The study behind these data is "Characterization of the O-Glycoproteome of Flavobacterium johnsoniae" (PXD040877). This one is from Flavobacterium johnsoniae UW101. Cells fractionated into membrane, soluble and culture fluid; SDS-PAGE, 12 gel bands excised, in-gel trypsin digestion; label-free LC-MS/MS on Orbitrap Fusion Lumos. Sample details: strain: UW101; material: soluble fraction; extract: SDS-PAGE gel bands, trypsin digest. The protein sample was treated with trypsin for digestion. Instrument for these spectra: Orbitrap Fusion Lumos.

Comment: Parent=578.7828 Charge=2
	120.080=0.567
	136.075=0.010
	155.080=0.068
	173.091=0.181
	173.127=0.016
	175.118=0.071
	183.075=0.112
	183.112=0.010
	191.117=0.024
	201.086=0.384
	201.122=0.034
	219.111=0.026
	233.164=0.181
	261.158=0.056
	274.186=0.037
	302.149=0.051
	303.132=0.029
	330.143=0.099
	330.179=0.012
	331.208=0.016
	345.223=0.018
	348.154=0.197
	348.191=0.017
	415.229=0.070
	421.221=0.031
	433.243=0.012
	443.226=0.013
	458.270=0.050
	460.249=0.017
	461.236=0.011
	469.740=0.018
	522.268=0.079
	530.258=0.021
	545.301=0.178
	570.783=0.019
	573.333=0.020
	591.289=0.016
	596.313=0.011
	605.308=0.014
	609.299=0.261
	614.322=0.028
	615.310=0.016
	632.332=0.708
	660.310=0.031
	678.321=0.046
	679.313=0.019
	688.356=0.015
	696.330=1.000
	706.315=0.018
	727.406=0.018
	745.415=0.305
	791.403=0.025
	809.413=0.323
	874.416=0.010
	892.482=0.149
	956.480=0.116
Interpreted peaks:
y1+ +R	175.118
y2+ +V	274.186
y3+ +M[Oxidation]	421.221
y4+ +T	522.268
y5+ +S	609.299
y6+ +S	696.330
y7+ +L	809.413
y8+ +F	956.480
b2+ +EA	201.086
b3+ +F	348.154
b4+ +L	461.236
y4-CH4SO+	458.270
y5-CH4SO+	545.301
y5-H2O+	591.289
y6-CH4SO+	632.332
y6-H2O+	678.321
y7-CH4SO+	745.415
y7-H2O+	791.403
y8-CH4SO+	892.482
y8-H2O++	469.740
b2-H2O+	183.075
b3-H2O+	330.143
b4-H2O+	443.226
b5-H2O+	530.258
a2+	173.091
a4+	433.243
internal-LS-CO	173.127
internal-LS-H2O	183.112
internal-AF-CO	191.117
internal-LS	201.122
internal-AF	219.111
internal-FL-CO	233.164
internal-FL	261.158
internal-FLS-H2O	330.179
internal-FLS	348.191
immonium F	120.080
Suggested sequence: EAFLSSTM[Oxidation]VR, probability 99%
PTMs: oxidation on M8
Elemental formula: C49H81N13O17S
Theoretical neutral mass: 1155.5594 Da
Bonds covered: 8 of 9
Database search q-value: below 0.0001
Taxon: Flavobacterium johnsoniae